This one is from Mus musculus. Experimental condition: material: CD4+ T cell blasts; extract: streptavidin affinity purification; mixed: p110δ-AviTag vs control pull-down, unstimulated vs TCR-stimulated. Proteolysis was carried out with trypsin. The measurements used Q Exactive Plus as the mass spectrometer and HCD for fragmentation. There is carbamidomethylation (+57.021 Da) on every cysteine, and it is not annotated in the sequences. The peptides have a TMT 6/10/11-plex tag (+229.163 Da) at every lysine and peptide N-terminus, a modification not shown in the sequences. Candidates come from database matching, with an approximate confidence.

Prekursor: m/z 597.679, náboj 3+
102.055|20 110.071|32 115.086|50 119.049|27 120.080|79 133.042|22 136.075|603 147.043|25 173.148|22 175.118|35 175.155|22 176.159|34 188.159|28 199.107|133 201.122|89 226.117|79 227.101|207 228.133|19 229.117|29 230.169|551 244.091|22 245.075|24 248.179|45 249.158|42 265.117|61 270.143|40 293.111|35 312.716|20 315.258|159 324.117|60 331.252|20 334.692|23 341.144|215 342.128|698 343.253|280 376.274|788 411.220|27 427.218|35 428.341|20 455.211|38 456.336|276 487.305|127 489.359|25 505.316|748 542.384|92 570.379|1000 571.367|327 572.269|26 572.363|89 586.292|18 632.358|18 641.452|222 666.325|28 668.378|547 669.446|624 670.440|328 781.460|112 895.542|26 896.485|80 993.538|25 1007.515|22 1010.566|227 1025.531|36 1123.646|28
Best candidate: ILNVPQ[Deamidated]DLYEK [0.98]
Formula: C77[13C]8H137N15[15N]2O24; Explained intensity: 81%; Bonds covered: 10 of 10; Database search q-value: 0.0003; From protein: Acetyl-CoA carboxylase 1 (Acaca, Q5SWU9); Organism: Mus musculus; Measured neutral mass: 1790.015 Da
Fragment assignments:
102.055|20[imm E] 110.071|32[none] 115.086|50[none] 119.049|27[none] 120.080|79[none] 133.042|22[none] 136.075|603[imm Y] 147.043|25[none] 173.148|22[none] 175.118|35[none] 175.155|22[none] 176.159|34[none] 188.159|28[none] 199.107|133[internal PQ[Deamidated]-CO] 201.122|89[internal DL-CO] 226.117|79[none] 227.101|207[internal PQ[Deamidated]] 228.133|19[internal LN] 229.117|29[internal DL] 230.169|551[cleaved tag] 244.091|22[none] 245.075|24[internal Q[Deamidated]D] 248.179|45[none] 249.158|42[none] 265.117|61[internal YE-CO] 270.143|40[none] 293.111|35[internal YE] 312.716|20[none] 315.258|159[a1] 324.117|60[none] 331.252|20[none] 334.692|23[y3²⁺] 341.144|215[none] 342.128|698[internal PQ[Deamidated]D] 343.253|280[b1] 376.274|788[y1] 411.220|27[none] 427.218|35[none] 428.341|20[a2] 455.211|38[internal PQ[Deamidated]DL] 456.336|276[b2] 487.305|127[y2-H2O] 489.359|25[none] 505.316|748[y2] 542.384|92[a3] 570.379|1000[b3] 571.367|327[none] 572.269|26[none] 572.363|89[none] 586.292|18[none] 632.358|18[none] 641.452|222[a4] 666.325|28[none] 668.378|547[y3] 669.446|624[b4] 670.440|328[none] 781.460|112[y4] 895.542|26[b6] 896.485|80[y5] 993.538|25[b7-NH3] 1007.515|22[y6-H2O] 1010.566|227[b7] 1025.531|36[y6] 1123.646|28[b8]